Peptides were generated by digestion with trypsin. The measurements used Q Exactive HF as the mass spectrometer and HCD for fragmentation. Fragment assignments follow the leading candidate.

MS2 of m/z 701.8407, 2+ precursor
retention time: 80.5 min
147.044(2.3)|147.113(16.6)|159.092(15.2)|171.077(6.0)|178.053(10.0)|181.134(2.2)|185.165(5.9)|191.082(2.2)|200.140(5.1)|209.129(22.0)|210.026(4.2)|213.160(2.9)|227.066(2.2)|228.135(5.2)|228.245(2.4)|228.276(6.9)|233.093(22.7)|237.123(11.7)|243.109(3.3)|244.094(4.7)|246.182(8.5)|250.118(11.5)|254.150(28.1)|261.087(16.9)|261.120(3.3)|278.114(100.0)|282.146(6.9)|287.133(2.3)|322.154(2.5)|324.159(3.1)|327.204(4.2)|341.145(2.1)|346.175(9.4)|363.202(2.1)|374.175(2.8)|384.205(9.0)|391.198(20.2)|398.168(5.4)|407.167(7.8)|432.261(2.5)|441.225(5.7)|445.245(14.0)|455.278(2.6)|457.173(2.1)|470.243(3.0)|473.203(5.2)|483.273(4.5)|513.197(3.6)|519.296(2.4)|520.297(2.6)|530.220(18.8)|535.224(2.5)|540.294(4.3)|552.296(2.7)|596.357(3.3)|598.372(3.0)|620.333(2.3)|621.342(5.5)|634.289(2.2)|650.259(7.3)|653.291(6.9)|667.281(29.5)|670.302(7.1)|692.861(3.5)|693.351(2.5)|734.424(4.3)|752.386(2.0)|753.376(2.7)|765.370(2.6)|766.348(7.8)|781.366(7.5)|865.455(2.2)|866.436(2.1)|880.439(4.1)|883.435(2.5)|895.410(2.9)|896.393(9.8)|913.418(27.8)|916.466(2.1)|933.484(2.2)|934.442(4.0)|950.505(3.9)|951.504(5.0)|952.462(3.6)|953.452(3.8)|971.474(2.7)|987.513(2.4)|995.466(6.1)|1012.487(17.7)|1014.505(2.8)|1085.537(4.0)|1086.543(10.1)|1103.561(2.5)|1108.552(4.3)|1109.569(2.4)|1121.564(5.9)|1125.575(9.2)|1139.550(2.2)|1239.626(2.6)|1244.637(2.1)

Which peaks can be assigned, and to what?
261.120 is y2 +QN, 473.203 is y4 +PD, 530.220 is y5 +G, 667.281 is y6 +H, 766.348 is y7 +V, 913.418 is y8 +F, 1012.487 is y9 +V, 1125.575 is y10 +L, 278.114 is b2 +YN, 391.198 is b3 +L, 243.109 is y2-H2O, 244.094 is y2-NH3, 513.197 is y5-NH3, 650.259 is y6-NH3, 895.410 is y8-H2O, 896.393 is y8-NH3, 995.466 is y9-NH3, 1108.552 is y10-NH3, 261.087 is b2-NH3, 374.175 is b3-NH3, 250.118 is a2, 363.202 is a3, 185.165 is internal LV-CO, 200.140 is internal NL-CO, 213.160 is internal LV, 228.135 is internal NL, 327.204 is internal NLV, 341.145 is internal PDQ, 384.205 is internal FVH, 398.168 is internal GPDQ, 407.167 is internal HGPD, 441.225 is internal FVHG, 483.273 is internal VFVH

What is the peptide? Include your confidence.
YNLVFVHGPDQN
Chance of being right: 99%

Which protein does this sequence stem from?
Apolipophorins (LOC112453878, A0A6J1PMU0, Temnothorax curvispinosus), residues 1217 to 1228; it is shared, with other genes numbering 1.

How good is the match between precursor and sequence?
The m/z should be 701.8411 in theory, so the error is -0.6 ppm.

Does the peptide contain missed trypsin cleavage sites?
The peptide contains none.

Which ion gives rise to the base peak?
The ion at m/z 278.114 is b2, corresponding to the first 2 residues (YN), charge 1+.